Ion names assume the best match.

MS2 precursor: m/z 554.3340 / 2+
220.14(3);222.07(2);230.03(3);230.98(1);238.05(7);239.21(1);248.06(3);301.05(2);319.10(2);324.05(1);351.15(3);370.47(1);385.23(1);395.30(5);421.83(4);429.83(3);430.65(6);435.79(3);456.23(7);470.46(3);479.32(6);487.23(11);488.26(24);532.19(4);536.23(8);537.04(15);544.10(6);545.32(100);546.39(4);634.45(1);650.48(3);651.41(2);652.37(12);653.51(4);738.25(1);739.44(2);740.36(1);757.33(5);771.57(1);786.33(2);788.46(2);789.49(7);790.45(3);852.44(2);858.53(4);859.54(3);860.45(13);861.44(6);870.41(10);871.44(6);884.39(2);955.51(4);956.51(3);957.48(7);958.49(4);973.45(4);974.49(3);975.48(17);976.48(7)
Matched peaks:
mz,ion
238.05,y2
351.15,y3
652.37,y6
789.49,y7
395.30,y7++
860.45,y8
975.48,y9
488.26,y9++
248.06,b2
319.10,b3
456.23,b4
757.33,b7
870.41,b8
230.03,b2-H2O
852.44,b8-H2O
545.32,precursor-H2O++
653.51,y6 M+1
790.45,y7 M+1
861.44,y8 M+1
871.44,b8 M+1
976.48,y9 M+1
Peptide candidates:
  K(+4)DAHSTLLSK(+4) [99%]
Monoisotopic mass: 1106.6535 Da | Precursor mass error: -0.1 ppm | Intensity explained: 65% | Cleavages seen: 6 of 9 | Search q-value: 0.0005 | From protein: Protein NipSnap homolog 1 (NIPSNAP1, Q9BPW8) | Residues: 56-65 | Species: Homo sapiens | Residues whose order the peaks leave open: S5-L7, S9-K10

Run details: Sample species: Homo sapiens. Experimental condition: strain: Flp-In T-REx 293; material: cells; time: 3 h induction. Proteins were proteolysed with trypsin. Spectra from LTQ Orbitrap Elite. Expect fragment mass errors of up to 0.5 m/z.